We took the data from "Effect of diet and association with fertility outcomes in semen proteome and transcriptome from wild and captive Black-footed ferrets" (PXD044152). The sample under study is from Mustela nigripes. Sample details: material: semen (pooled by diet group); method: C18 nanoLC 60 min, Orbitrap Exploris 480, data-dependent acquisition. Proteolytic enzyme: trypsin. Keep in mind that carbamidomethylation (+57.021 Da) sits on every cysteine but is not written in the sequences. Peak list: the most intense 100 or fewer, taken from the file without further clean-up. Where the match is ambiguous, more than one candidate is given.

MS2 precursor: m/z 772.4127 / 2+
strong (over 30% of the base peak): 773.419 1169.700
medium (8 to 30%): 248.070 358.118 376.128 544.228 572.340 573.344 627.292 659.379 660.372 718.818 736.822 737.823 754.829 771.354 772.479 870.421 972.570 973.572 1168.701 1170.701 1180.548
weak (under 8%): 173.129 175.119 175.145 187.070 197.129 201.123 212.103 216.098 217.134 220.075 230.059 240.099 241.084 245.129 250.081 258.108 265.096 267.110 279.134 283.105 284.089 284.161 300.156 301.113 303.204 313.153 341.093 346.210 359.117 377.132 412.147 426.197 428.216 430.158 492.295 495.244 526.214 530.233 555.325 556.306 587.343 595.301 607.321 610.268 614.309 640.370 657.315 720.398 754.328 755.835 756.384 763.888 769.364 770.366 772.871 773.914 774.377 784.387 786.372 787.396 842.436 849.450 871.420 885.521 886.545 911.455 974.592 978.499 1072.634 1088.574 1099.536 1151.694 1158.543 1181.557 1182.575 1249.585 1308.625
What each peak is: 572.34 is y_5+, 659.38 is y_6+, 972.57 is y_9+, 1168.70 is y_11+, 248.07 is b_2+, 376.13 is b_3+, 640.37 is y_12-NH3++, 230.06 is b_2-H2O+, 358.12 is b_3-H2O+, 220.08 is a_2+, 763.89 is precursor-NH3++, 284.16 is internal-PVS, 313.15 is internal-SQP, 377.13 is b_3+ iso1, 573.34 is y_5+ iso1
Potential peptides:
1. CSQPVSILSPNTIK, probability 90%
Chemical formula: C66H114N18O22S; Monoisotopic mass: 1542.8076 Da; Error: +2.1 ppm; Intensity explained: 20%; Bond coverage: 5 of 13; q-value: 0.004; From protein: Acrosin-binding protein (ACRBP, M3YZJ0); Observed mass: 1542.811 Da; Order taken from the database: C1-S2, P4-V5, S6-L8, P10-K14